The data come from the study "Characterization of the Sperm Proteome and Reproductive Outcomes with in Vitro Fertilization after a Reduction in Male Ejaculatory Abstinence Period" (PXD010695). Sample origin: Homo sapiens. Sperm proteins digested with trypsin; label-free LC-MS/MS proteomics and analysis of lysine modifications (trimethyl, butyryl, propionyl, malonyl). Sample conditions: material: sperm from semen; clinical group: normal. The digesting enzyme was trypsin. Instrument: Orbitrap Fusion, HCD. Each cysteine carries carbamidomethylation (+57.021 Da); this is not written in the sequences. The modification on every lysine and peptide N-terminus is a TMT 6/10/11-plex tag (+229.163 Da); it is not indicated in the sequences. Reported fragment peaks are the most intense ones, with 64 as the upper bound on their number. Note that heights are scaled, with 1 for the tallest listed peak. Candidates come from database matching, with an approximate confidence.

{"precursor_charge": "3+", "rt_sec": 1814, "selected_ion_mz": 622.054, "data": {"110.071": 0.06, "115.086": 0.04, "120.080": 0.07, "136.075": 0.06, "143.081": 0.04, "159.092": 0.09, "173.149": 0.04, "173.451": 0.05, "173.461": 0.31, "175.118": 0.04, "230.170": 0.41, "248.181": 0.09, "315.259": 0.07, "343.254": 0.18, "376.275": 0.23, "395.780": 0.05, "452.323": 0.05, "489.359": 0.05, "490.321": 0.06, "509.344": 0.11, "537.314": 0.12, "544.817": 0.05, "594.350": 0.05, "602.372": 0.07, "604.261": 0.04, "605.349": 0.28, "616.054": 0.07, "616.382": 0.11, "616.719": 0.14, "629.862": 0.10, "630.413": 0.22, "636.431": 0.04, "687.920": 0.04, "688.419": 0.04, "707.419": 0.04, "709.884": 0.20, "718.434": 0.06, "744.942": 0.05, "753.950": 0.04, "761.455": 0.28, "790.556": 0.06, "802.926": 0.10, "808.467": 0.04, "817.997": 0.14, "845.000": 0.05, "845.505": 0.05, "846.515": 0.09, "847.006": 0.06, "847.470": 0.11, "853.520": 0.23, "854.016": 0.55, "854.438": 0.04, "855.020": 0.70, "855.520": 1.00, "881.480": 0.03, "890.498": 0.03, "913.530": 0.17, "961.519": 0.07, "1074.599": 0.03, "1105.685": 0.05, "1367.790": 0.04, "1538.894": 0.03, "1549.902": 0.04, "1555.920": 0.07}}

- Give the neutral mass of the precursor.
  Mass (neutral) 1863.140 Da, computed as (m/z − 1.00728) × 3.

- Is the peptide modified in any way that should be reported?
  The answer is no.

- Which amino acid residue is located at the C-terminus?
  Lysine, K.

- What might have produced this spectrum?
  IFDLENLGKK (confident, 99%)

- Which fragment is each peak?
  - immonium F, 120.080
- whole tag, 230.170
- a1, 315.259
- b1, 343.254
- y1, 376.275
- y3++, 395.780
- y4++, 452.323
- b2, 490.321
- y5++, 509.344
- b3, 605.349
- precursor-H2O+++, 616.054
- precursor-NH3+++, 616.382
- precursor-NH3+++ 13C, 616.719
- y7++, 630.413
- y8++, 687.920
- y8++ 13C, 688.419
- b4, 718.434
- b9++, 744.942
- y9++, 761.455
- y3, 790.556
- b5, 847.470
- b6, 961.519
- b7, 1074.599

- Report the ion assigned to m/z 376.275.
  What appears at m/z 376.275 is y1, namely the last residue (K), charge 1+.

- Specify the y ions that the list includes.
  y1, y3, y4, y5, y7, y8 and y9.

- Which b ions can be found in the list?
  b1, b2, b3, b4, b5, b6, b7 and b9.

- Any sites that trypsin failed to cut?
  1; cleavage was missed after K9.